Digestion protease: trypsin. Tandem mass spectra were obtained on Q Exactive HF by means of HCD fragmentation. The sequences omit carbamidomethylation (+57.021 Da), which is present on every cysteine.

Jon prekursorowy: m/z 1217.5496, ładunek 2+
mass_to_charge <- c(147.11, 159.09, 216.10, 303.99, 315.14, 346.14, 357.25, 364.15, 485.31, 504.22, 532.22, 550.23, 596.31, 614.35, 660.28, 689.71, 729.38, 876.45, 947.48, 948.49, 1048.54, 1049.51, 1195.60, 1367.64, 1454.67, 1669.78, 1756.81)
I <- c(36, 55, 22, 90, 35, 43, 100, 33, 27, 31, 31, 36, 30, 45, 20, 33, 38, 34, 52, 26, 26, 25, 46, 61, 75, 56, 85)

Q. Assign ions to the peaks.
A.
m/z 147.11: y1
m/z 159.09: immonium W
m/z 315.14: int WQ
m/z 346.14: b3-H2O
m/z 357.25: y3
m/z 364.15: b3
m/z 485.31: y4
m/z 532.22: b4-H2O
m/z 550.23: b4
m/z 614.35: y5
m/z 660.28: b5-H2O
m/z 729.38: y6
m/z 876.45: y7
m/z 947.48: y8
m/z 1048.54: y9
m/z 1195.60: y10
m/z 1367.64: y12
m/z 1454.67: y13
m/z 1669.78: y15
m/z 1756.81: y16

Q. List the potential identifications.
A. ESFWQSSQSGDFTAFDEQPLK
Reliability: 99%
Could also be: none

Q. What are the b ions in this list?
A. b3 and b4.